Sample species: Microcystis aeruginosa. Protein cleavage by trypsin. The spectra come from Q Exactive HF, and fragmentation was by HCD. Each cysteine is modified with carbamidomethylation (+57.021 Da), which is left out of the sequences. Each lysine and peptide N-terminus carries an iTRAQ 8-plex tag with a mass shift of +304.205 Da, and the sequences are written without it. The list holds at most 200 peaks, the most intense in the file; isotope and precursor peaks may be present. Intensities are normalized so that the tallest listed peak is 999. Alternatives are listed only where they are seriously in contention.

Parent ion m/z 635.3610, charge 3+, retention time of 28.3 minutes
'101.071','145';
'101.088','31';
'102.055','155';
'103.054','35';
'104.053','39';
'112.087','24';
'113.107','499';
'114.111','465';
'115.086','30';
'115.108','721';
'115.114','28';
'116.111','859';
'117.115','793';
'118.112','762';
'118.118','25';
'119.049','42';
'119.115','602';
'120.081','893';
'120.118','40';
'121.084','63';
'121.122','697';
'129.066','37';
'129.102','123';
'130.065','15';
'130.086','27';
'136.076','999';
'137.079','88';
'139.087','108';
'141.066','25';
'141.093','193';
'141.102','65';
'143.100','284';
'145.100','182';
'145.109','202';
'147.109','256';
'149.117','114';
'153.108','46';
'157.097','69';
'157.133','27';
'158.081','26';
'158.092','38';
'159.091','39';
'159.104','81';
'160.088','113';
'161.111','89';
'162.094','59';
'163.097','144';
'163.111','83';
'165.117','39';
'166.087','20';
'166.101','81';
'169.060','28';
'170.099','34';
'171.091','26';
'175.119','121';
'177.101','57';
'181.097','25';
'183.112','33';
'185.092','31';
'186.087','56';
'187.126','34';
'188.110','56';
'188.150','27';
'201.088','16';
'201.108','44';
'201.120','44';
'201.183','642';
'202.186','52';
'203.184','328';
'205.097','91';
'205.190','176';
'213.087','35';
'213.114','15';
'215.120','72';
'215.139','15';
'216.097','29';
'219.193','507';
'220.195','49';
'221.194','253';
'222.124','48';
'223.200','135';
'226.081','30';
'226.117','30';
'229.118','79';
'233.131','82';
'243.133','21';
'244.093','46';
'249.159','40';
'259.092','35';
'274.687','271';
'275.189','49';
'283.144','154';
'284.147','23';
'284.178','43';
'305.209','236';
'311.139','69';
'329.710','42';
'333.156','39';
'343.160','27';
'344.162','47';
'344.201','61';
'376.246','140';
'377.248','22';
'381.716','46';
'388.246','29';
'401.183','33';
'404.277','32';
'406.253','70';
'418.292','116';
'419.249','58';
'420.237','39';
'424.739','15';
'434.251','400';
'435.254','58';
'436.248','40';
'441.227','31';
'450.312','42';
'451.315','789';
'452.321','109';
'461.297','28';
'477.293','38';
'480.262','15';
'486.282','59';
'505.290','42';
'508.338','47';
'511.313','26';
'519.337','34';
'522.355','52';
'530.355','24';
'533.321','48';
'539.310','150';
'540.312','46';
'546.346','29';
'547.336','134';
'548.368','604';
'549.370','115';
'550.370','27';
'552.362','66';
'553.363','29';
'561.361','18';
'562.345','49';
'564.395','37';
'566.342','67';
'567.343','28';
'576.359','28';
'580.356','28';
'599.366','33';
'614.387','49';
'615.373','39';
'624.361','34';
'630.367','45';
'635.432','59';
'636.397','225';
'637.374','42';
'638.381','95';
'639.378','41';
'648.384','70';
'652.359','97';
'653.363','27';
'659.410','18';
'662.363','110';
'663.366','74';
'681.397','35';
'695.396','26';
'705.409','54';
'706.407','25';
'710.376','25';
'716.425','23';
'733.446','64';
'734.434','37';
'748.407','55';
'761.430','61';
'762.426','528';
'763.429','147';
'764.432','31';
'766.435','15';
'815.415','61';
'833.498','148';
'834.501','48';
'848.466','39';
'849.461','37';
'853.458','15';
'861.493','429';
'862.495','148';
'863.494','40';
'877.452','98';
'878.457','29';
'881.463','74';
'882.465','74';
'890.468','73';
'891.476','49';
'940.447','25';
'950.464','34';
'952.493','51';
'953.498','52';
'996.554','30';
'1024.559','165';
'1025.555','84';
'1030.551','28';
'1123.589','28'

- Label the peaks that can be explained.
  451.315 -> y1, 548.368 -> y2, 274.687 -> y2++, 733.446 -> y4, 434.251 -> b1, 547.336 -> b2, 648.384 -> b3, 705.409 -> b4, 762.426 -> b5, 861.493 -> b6, 1024.559 -> b7, 530.355 -> y2-H2O, 716.425 -> y4-NH3, 630.367 -> b3-H2O, 519.337 -> a2, 734.434 -> a5, 833.498 -> a6, 996.554 -> a7, 216.097 -> int TGG, 333.156 -> int FGQ, 101.071 -> immonium Q, 102.055 -> immonium E, 136.076 -> immonium Y, 305.209 -> cleaved tag, 113.107 -> tag reporter, 114.111 -> tag reporter, 115.108 -> tag reporter, 115.114 -> tag reporter, 116.111 -> tag reporter, 117.115 -> tag reporter, 118.112 -> tag reporter, 118.118 -> tag reporter, 119.115 -> tag reporter, 120.118 -> tag reporter, 121.122 -> tag reporter, 137.079 -> immonium Y M+1, 275.189 -> y2++ M+1, 435.254 -> b1 M+1, 452.321 -> y1 M+1, 549.370 -> y2 M+1, 550.370 -> y2 M+2, 706.407 -> b4 M+1, 763.429 -> b5 M+1, 764.432 -> b5 M+2, 834.501 -> a6 M+1, 862.495 -> b6 M+1, 863.494 -> b6 M+2, 1025.555 -> b7 M+1

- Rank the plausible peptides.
  ELTGGVYFGQPK, 0.99

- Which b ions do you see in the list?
  b1, b2, b3, b4, b5, b6 and b7.

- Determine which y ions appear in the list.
  y1, y2 and y4.

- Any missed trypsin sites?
  No, none.